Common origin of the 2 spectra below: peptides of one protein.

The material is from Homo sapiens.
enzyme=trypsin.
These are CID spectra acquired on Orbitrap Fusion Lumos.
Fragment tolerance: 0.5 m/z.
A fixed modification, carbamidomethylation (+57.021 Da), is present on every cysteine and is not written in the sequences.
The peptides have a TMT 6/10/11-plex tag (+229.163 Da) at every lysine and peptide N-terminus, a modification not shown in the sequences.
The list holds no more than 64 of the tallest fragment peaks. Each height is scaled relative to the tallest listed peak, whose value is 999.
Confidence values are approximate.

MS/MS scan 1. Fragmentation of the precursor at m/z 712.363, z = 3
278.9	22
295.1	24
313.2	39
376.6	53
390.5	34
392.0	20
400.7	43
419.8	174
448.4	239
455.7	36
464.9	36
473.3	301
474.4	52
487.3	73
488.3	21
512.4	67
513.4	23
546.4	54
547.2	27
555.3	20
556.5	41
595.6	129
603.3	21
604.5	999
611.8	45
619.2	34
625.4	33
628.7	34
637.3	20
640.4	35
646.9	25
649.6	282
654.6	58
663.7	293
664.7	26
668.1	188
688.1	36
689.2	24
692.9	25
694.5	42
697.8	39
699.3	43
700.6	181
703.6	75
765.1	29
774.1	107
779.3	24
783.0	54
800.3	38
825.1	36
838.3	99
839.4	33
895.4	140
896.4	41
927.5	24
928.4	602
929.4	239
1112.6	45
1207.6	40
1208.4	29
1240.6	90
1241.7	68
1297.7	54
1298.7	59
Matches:
- GSLPDTQPSQGPST(ph)PK (prob. 0.90)
- GSLPDTQPSQGPS(ph)TPK (prob. 0.05)
The fragments leave the site open.
Marked peaks for the leading candidate:
278.9	22	y3-H3PO4++
295.1	24	?
313.2	39	?
376.6	53	?
390.5	34	?
392.0	20	?
400.7	43	?
419.8	174	y5++
448.4	239	y6++
455.7	36	?
464.9	36	?
473.3	301	y2
474.4	52	y2 M+1
487.3	73	b3
488.3	21	b3 M+1
512.4	67	?
513.4	23	?
546.4	54	?
547.2	27	?
555.3	20	y9-H3PO4++
556.5	41	?
595.6	129	y9-H2O++ or y9-NH3++
603.3	21	?
604.5	999	y9++
611.8	45	?
619.2	34	?
625.4	33	?
628.7	34	?
637.3	20	?
640.4	35	?
646.9	25	?
649.6	282	b11++
654.6	58	?
663.7	293	?
664.7	26	?
668.1	188	y10++
688.1	36	?
689.2	24	?
692.9	25	?
694.5	42	?
697.8	39	b12++
699.3	43	b5
700.6	181	?
703.6	75	?
765.1	29	?
774.1	107	?
779.3	24	?
783.0	54	b14-H3PO4++
800.3	38	?
825.1	36	y13++
838.3	99	y5
839.4	33	y5 M+1
895.4	140	y6
896.4	41	y6 M+1
927.5	24	?
928.4	602	b7
929.4	239	b7 M+1
1112.6	45	b9
1207.6	40	y9
1208.4	29	y9 M+1
1240.6	90	b10
1241.7	68	b10 M+1
1297.7	54	b11
1298.7	59	?

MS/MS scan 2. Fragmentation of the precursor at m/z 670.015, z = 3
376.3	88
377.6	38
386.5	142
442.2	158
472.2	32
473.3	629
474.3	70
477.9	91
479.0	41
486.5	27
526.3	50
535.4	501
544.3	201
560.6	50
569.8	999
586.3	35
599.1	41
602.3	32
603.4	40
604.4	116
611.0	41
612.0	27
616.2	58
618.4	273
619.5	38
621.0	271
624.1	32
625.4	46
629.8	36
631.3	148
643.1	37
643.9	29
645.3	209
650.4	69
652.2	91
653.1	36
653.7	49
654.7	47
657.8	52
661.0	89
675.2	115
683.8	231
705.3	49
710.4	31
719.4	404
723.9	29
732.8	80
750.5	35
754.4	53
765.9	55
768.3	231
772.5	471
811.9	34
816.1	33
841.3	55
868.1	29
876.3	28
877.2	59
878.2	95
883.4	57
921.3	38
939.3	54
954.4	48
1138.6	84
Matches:
- RPSALEADS(ph)PMAPK (prob. 0.99)
Marked peaks:
376.3	88	y1
377.6	38	?
386.5	142	?
442.2	158	b6++
472.2	32	?
473.3	629	y2
474.3	70	y2 M+1
477.9	91	b7++
479.0	41	?
486.5	27	?
526.3	50	?
535.4	501	b8++
544.3	201	y3
560.6	50	?
569.8	999	b9-H3PO4++
586.3	35	?
599.1	41	?
602.3	32	?
603.4	40	?
604.4	116	?
611.0	41	?
612.0	27	?
616.2	58	?
618.4	273	b10-H3PO4++
619.5	38	?
621.0	271	?
624.1	32	?
625.4	46	?
629.8	36	?
631.3	148	?
643.1	37	?
643.9	29	?
645.3	209	?
650.4	69	?
652.2	91	?
653.1	36	?
653.7	49	?
654.7	47	?
657.8	52	?
661.0	89	?
675.2	115	y10-H2O++ or y4
683.8	231	b11-H3PO4++
705.3	49	?
710.4	31	?
719.4	404	b12-H3PO4++
723.9	29	?
732.8	80	b11++
750.5	35	?
754.4	53	?
765.9	55	?
768.3	231	b12++ or b13-H3PO4++
772.5	471	y5
811.9	34	y13++
816.1	33	?
841.3	55	?
868.1	29	?
876.3	28	?
877.2	59	?
878.2	95	?
883.4	57	b6
921.3	38	?
939.3	54	?
954.4	48	?
1138.6	84	b9-H3PO4

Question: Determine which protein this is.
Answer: Kinesin-like protein KIF18B (KIF18B, Q86Y91).

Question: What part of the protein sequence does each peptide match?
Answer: RPSALEADSPMAPK (631-644), GSLPDTQPSQGPSTPK (661-676).

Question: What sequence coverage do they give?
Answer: Coverage = 30/852 residues = 4%.